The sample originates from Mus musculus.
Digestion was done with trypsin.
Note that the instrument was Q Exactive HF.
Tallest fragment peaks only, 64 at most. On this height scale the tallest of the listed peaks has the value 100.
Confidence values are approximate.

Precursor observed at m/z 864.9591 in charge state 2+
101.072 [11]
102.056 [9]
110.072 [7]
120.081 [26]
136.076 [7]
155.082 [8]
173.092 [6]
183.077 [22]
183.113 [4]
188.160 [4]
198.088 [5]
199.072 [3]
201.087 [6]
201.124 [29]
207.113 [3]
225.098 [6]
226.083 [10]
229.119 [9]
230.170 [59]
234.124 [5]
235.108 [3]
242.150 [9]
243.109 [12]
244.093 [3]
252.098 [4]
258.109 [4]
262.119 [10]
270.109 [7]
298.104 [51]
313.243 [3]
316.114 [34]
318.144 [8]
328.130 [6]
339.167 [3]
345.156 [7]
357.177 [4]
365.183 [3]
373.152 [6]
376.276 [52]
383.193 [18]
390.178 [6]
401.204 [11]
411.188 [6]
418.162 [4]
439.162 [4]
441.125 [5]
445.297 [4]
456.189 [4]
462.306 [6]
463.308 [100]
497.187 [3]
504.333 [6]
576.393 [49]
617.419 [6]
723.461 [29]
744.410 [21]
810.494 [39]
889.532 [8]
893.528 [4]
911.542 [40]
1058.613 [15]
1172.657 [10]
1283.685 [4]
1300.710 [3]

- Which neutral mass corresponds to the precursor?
  The calculation (m/z − 1.00728) × 2 returns 1727.904 Da.

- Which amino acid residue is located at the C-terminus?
  Lysine (K).

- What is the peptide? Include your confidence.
  EADIQNFTSFISK(+229.16) (prob. 99%)

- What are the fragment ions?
  101.072 [Imm-Q], 102.056 [a1], 120.081 [Imm-F], 173.092 [a2], 183.077 [b2-H2O], 183.113 [int(IS-H2O)], 201.087 [b2], 201.124 [int(IS)], 207.113 [int(SF-CO)], 229.119 [int(DI)], 230.170 [cleaved tag], 234.124 [int(NF-CO)], 235.108 [int(SF)], 242.150 [int(IQ)], 243.109 [int(QN)], 262.119 [int(NF)], 298.104 [b3-H2O], 316.114 [b3], 357.177 [int(DIQ)], 376.276 [y1], 390.178 [int(QNF)], 411.188 [b4-H2O], 445.297 [y2-H2O], 463.308 [y2], 576.393 [y3], 723.461 [y4], 810.494 [y5], 893.528 [y6-H2O], 911.542 [y6], 1058.613 [y7], 1172.657 [y8], 1283.685 [y9-NH3], 1300.710 [y9]

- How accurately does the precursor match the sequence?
  The calculated m/z is 864.9539, so the error is +6.0 ppm.

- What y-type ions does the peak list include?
  y1, y2, y3, y4, y5, y6, y7, y8 and y9.

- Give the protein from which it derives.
  Enoyl-CoA delta isomerase 1, mitochondrial (Eci1, P42125), residues 258 to 270.